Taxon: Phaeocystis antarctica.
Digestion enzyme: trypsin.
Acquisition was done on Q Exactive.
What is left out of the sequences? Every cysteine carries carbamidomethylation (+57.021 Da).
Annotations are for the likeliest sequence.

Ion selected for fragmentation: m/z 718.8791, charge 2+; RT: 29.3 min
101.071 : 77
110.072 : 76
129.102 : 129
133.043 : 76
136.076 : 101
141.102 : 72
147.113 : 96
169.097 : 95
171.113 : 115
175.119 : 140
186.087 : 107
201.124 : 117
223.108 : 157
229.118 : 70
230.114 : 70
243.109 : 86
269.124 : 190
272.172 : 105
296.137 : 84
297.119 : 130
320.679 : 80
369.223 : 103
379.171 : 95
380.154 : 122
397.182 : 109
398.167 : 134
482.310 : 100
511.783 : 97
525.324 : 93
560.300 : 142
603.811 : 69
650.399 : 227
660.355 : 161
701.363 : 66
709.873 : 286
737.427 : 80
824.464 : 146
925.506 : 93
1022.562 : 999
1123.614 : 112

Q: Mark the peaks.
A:
y1: 175.119
y2: 272.172
y4: 482.310
y6: 650.399
y7: 737.427
y7(2+): 369.223
y8: 824.464
y9: 925.506
y10: 1022.562
y10(2+): 511.783
y11: 1123.614
b2: 186.087
b3: 243.109
b4-H2O: 296.137
b4-NH3: 297.119
b5-H2O: 397.182
b5-NH3: 398.167
a1: 101.071
parent-H2O(2+): 709.873
internal-PA-CO: 141.102
internal-PA: 169.097
internal-GAT: 230.114

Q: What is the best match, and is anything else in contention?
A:
1) QGGATPTSSPAPLPR, probability 0.99

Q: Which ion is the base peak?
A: The ion at m/z 1022.562 is y10, corresponding to the last 10 residues (PTSSPAPLPR), charge 1+.

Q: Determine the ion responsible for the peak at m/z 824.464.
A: m/z 824.464 represents y8, namely the last 8 residues (SSPAPLPR), charge 1+.